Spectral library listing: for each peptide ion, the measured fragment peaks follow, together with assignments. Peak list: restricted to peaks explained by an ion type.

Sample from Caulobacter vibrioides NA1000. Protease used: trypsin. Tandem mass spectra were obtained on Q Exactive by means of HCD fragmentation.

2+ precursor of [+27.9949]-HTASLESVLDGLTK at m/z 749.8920
110.071	366	immonium H
129.102	735	y1-H2O
130.086	195	y1-NH3
147.113	847	y1
166.061	337	b1
267.108	774	b2
320.135	241	b3-H2O
338.143	189	b3
407.167	245	b4-H2O
418.264	301	y4
425.177	248	b4
740.881	999	parent-H2O^2
832.472	334	y8
961.523	350	y9
1074.615	269	y10
1161.641	494	y11
1232.668	657	y12
Est. probability: 90%

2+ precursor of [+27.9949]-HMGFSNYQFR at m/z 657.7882
101.071	65	immonium Q
104.053	65	immonium M
110.072	642	immonium H
112.087	22	immonium R-NH3
120.081	170	immonium F
136.076	196	immonium Y
138.066	116	a1
158.093	32	y1-NH3
166.061	999	b1
175.119	186	y1
269.106	218	a2
279.091	72	b2-H2O
297.102	197	b2
305.161	28	y2-NH3
322.188	48	y2
336.111	39	b3-H2O
354.122	216	b3
450.248	35	y3
473.197	81	a4
501.188	42	b4
613.311	43	y4
648.782	230	parent-H2O^2
727.352	51	y5
814.383	237	y6
961.456	117	y7
1001.453	24	y8-NH3
1018.475	493	y8
1149.516	159	y9
Est. probability: 90%